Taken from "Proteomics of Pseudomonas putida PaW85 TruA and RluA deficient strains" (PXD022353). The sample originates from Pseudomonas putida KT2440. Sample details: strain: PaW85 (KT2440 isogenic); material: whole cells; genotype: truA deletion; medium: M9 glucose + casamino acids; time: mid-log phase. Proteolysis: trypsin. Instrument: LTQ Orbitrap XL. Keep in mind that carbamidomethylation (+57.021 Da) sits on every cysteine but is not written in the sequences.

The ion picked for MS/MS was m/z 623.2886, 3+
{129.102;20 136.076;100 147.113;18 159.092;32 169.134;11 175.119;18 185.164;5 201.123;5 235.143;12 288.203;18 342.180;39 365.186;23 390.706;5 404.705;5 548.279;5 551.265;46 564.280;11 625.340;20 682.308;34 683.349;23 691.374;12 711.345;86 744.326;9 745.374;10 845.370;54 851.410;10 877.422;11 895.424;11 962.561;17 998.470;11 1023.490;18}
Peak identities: Imm-Y at 136.076, b5 at 711.345, y6 at 845.370, y4 at 551.265, y5 at 682.308, Imm-W at 159.092, a5 at 683.349, y3 at 365.186, y1-H2O at 129.102, y1 at 147.113, b8 at 1023.490, a2 at 235.143, b7 at 895.424, b7-H2O at 877.422, b4 at 548.279, b6^2+ at 404.705
Possible sequences:
1. YVREYPSQYMWSMK: 0.99
Calculated mass: 1866.8433 Da; Mass error: +0.4 ppm; Backbone bonds with an ion: 9 of 13